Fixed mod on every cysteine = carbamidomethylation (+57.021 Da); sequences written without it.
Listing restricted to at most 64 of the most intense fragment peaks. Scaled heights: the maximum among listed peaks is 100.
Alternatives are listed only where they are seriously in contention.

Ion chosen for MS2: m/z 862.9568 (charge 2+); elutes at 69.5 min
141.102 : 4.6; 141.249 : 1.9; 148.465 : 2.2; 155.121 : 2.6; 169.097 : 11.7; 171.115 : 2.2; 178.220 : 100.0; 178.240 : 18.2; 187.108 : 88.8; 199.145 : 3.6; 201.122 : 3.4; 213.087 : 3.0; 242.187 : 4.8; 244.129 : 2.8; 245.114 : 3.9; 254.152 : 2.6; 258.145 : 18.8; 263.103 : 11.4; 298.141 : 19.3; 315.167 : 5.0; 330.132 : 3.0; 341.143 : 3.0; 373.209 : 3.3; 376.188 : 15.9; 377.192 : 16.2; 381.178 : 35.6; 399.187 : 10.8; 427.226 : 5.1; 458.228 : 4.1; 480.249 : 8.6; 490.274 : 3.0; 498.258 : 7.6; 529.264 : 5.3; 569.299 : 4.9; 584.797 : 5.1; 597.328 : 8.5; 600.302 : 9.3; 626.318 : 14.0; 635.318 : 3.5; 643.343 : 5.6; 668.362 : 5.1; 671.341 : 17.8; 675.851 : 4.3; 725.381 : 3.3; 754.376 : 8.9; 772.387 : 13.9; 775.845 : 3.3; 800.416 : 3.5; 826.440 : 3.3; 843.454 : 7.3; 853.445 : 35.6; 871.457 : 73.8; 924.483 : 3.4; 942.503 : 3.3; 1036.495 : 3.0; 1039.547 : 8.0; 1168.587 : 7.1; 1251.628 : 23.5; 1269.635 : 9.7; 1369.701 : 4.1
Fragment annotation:
y2+: 187.108
y3+: 258.145
b2+: 244.129
b4+: 458.228
b5+: 529.264
b6+: 600.302
b7+: 671.341
b8+: 772.387
b9+: 871.457
b11+: 1039.547
b12+: 1168.587
b12++: 584.797
b13+: 1269.635
b13++: 635.318
y2-H2O+: 169.097
y7-H2O+: 668.362
b3-H2O+: 341.143
b8-H2O+: 754.376
b9-H2O+: 853.445
b9-H2O++: 427.226
b13-H2O+: 1251.628
b13-H2O++: 626.318
b14-H2O++: 675.851
b15-H2O++: 725.381
a7+: 643.343
internal VA: 171.115
internal VV: 199.145
internal TV: 201.122
internal PAE: 298.141
internal AAAT: 315.167
internal DDV: 330.132
internal PAET: 399.187
internal PAETV: 498.258
internal PAETVV: 597.328
Likeliest peptide: KDDVAAATVPAETVVAPA
Estimated confidence: confident, 99%
Error: -0.1 ppm
Intensity explained: 62%
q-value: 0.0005

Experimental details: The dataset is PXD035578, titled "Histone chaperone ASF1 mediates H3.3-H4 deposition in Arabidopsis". The sample was taken from Arabidopsis thaliana. The study asks whether the Arabidopsis histone chaperone ASF1 works with the HIRA (H3.3) or CAF-1 (H3.1) deposition pathway. Immunoprecipitation-mass spectrometry of tagged ASF1A and ASF1B from inflorescences identified interacting proteins, alongside genetic, chromatin and transcriptomic analyses of asf1 mutants. Recorded for this sample: strain: Col-0; method: IP-MS, 140 min gradient, Orbitrap. Enzyme used for proteolysis: trypsin. Fragmentation technique: HCD.